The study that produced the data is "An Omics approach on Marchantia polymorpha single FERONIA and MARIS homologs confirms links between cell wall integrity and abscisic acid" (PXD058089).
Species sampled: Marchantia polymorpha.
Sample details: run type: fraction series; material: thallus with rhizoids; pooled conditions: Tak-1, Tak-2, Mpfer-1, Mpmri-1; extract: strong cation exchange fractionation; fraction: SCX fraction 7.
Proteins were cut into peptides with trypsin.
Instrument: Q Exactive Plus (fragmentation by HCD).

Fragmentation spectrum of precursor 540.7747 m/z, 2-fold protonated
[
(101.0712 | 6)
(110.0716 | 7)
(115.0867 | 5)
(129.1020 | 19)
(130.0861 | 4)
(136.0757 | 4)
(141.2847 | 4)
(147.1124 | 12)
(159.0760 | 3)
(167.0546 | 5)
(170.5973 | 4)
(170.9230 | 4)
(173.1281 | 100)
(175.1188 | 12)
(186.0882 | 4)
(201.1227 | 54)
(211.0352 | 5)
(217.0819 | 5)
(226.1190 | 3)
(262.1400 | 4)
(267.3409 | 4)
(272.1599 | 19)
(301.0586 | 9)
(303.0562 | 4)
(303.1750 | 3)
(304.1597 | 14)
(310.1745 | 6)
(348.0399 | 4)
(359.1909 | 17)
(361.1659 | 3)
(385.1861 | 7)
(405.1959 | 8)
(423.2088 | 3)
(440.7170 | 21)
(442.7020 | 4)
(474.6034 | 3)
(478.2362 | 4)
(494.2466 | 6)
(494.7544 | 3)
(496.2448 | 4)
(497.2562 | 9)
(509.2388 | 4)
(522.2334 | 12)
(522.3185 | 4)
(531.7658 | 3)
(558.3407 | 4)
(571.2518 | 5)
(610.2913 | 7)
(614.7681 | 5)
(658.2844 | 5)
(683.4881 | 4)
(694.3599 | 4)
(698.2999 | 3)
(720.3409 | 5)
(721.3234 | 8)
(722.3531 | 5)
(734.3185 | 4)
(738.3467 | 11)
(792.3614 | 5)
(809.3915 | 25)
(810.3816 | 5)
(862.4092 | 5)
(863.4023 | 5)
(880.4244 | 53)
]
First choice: SLAAQNHPDK (99%)
Modifications: none | Theoretical neutral mass: 1079.5360 Da | Backbone bonds with an ion: 9 of 9 | Species: Marchantia polymorpha | Neutral mass: 1079.535 Da | Order not fixed by the main ion series: none
Labelled peaks:
[
(101.0712 | 6) immonium Q
(110.0716 | 7) immonium H
(115.0867 | 5) ?
(129.1020 | 19) y1-H2O
(130.0861 | 4) y1-NH3
(136.0757 | 4) ?
(141.2847 | 4) ?
(147.1124 | 12) y1
(159.0760 | 3) ?
(167.0546 | 5) ?
(170.5973 | 4) ?
(170.9230 | 4) ?
(173.1281 | 100) a2
(175.1188 | 12) ?
(186.0882 | 4) ?
(201.1227 | 54) b2
(211.0352 | 5) ?
(217.0819 | 5) ?
(226.1190 | 3) ?
(262.1400 | 4) y2
(267.3409 | 4) ?
(272.1599 | 19) b3
(301.0586 | 9) ?
(303.0562 | 4) ?
(303.1750 | 3) ?
(304.1597 | 14) ?
(310.1745 | 6) ?
(348.0399 | 4) ?
(359.1909 | 17) y3
(361.1659 | 3) y6-NH3 2+
(385.1861 | 7) ?
(405.1959 | 8) y7 2+
(423.2088 | 3) ?
(440.7170 | 21) y8 2+
(442.7020 | 4) ?
(474.6034 | 3) ?
(478.2362 | 4) y4-H2O
(494.2466 | 6) ?
(494.7544 | 3) ?
(496.2448 | 4) y4
(497.2562 | 9) y9 2+
(509.2388 | 4) ?
(522.2334 | 12) ?
(522.3185 | 4) ?
(531.7658 | 3) precursor-H2O 2+
(558.3407 | 4) ?
(571.2518 | 5) ?
(610.2913 | 7) y5
(614.7681 | 5) ?
(658.2844 | 5) ?
(683.4881 | 4) ?
(694.3599 | 4) a7
(698.2999 | 3) ?
(720.3409 | 5) y6-H2O
(721.3234 | 8) y6-NH3
(722.3531 | 5) b7
(734.3185 | 4) ?
(738.3467 | 11) y6
(792.3614 | 5) y7-NH3
(809.3915 | 25) y7
(810.3816 | 5) ?
(862.4092 | 5) y8-H2O
(863.4023 | 5) y8-NH3
(880.4244 | 53) y8
]